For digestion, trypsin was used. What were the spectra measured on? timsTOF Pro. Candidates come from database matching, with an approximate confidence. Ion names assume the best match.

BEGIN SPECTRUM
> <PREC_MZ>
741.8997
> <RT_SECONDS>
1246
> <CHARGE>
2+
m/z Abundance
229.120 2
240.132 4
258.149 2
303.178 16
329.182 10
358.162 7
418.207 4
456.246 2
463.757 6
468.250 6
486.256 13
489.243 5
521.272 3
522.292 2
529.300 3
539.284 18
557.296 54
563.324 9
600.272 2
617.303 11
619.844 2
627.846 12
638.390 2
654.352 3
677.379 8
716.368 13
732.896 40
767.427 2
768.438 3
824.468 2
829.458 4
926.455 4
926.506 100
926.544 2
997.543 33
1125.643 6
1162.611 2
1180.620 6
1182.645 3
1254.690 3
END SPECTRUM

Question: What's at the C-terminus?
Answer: Arginine, symbol R.

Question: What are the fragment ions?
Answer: y2 +QR (303.178), y3 +D (418.207), y4 +A (489.243), y5 +Q (617.303), y6 +V (716.368), y7 +I (829.458), y8 +P (926.506), y8++ (463.757), y9 +A (997.543), y10 +K (1125.643), y10++ (563.324), y11 +E (1254.690), y11++ (627.846), y12++ +V (677.379), b2 +EV (229.120), b3 +E (358.162), b4 +K (486.256), b5 +A (557.296), b6 +P (654.352), b7 +I (767.427), b11 (1180.620), y5-NH3 (600.272), b4-H2O (468.250), b5-H2O (539.284), b11-H2O (1162.611), a5 (529.300), precursor-H2O++ (732.896), internal EKA (329.182)

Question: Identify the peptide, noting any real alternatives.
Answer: EVEKAPIVQADQR
Estimated confidence: confident, 99%

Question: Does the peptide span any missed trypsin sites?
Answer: 1, after K4.

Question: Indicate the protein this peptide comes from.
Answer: Acetohydroxy-acid reductoisomerase (ilv3, A0A4V6MB81), residues 311 to 323; number of other genes with the same peptide: 4.

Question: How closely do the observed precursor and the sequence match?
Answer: Calculated m/z 741.8992 implies an error of +0.7 ppm.